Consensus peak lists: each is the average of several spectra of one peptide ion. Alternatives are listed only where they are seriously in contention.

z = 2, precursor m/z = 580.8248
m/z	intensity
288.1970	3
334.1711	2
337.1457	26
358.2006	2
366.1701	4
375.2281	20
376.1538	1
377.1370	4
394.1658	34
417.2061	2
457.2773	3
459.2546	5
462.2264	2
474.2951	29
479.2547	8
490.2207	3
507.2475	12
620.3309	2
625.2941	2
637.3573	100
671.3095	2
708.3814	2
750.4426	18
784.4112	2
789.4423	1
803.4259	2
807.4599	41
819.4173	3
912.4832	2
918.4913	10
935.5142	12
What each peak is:
y2 288.1970
GLY internal 334.1711
b3-NH3 337.1457
y3-NH3 358.2006
y3 375.2281
b4-NH3 394.1658
y8-H2O(2+) 459.2546
QGLY internal 462.2264
y4 474.2951
b5-NH3 507.2475
y5-NH3 620.3309
y5 637.3573
y6 750.4426
y7-H2O 789.4423
y7 807.4599
y8-NH3 918.4913
y8 935.5142
Match: QPQGLYVSLR
Confidence: firm
Formula: C52H85N15O15; Calculated mass: 1159.6350 Da; Backbone bonds with an ion: 7 of 9; Order not shown by the fragments: Q1-P2, L9-R10

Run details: In terms of species, the sample is from Zea mays. Fragmentation by CID.